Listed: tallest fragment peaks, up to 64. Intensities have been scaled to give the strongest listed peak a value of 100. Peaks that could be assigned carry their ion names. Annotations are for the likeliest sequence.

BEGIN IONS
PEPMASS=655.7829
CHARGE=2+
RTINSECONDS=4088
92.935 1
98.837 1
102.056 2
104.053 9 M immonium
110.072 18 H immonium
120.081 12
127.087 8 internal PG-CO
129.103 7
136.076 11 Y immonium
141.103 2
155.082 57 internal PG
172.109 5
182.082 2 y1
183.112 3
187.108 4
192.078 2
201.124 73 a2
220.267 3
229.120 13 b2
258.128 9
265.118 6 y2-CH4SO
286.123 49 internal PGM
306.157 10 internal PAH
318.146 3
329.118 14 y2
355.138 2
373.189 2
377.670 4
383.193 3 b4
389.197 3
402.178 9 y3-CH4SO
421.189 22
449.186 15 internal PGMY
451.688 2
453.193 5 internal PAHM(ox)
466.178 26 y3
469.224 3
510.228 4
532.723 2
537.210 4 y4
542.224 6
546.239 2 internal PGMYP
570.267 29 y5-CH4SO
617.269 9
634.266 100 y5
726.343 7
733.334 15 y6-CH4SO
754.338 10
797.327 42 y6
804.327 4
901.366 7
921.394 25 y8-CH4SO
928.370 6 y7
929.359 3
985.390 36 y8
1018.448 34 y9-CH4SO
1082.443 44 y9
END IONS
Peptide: DLPGMYPAHM(ox)Y, probability 0.99
Chemical formula: C59H83N13O17S2
Theoretical neutral mass: 1309.5471 Da
Precursor error: +3.1 ppm
Bonds covered: 9 of 10
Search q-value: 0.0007
From protein: Class E basic helix-loop-helix protein 40 (BHLHE40, O14503)
Location: 24-34
Protein's organism: Homo sapiens
Precursor neutral mass: 1309.551 Da

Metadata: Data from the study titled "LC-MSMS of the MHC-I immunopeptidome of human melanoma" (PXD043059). The material is from Homo sapiens. Sample conditions: extract: MHC class I immunoprecipitated peptides. No protease step here; the peptides were measured undigested. The instrument in this experiment was orbitrap.